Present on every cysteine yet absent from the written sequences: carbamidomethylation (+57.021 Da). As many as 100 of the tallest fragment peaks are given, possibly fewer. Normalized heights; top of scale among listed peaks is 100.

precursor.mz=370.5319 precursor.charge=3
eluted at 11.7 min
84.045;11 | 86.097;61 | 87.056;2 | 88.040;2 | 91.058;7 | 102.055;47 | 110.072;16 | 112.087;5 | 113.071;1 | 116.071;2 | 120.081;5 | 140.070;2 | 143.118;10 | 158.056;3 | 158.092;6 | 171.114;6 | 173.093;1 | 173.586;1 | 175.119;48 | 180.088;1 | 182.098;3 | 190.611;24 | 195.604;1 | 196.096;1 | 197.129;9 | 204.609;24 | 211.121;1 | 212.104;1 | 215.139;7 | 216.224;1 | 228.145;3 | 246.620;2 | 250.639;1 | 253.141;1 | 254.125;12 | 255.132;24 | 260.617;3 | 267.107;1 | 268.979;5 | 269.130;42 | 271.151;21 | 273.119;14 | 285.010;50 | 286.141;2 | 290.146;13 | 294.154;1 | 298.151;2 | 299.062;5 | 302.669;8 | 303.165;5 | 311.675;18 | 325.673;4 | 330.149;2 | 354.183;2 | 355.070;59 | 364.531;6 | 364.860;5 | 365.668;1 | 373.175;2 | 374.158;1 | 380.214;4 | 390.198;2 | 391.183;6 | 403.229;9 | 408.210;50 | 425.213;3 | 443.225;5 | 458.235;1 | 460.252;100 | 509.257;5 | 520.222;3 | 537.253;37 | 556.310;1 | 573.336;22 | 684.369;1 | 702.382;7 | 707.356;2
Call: NRHEIGIDR - 99%
Mods: none; Mass error: +0.1 ppm; Matched intensity: 70%; Bond coverage: 7 of 8; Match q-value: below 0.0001; Protein's organism: Frankia alni
What each peak is: 175.119: y1 | 290.146: y2 | 403.229: y3 | 460.252: y4 | 573.336: y5 | 702.382: y6 | 271.151: b2 | 408.210: b3 | 204.609: b3(2+) | 537.253: b4 | 269.130: b4(2+) | 325.673: b5(2+) | 707.356: b6 | 354.183: b6(2+) | 158.092: y1-NH3 | 273.119: y2-NH3 | 443.225: y4-NH3 | 556.310: y5-NH3 | 684.369: y6-H2O | 253.141: b2-H2O | 254.125: b2-NH3 | 390.198: b3-H2O | 391.183: b3-NH3 | 195.604: b3-H2O(2+) | 196.096: b3-NH3(2+) | 520.222: b4-NH3 | 260.617: b4-NH3(2+) | 87.056: a1 | 380.214: a3 | 509.257: a4 | 364.531: precursor-H2O(3+) | 364.860: precursor-NH3(3+) | 143.118: int. IG-CO | 171.114: int. IG | 267.107: int. HE | 286.141: int. GID | 84.045: Imm-E-H2O | 86.097: Imm-L/I | 88.040: Imm-D | 102.055: Imm-E | 110.072: Imm-H | 112.087: Imm-R-NH3

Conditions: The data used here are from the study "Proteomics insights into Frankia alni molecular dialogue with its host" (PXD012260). The sample comes from Frankia alni ACN14a. Sample conditions: strain: ACN14a. The digesting enzyme was trypsin. Instrument = Q Exactive.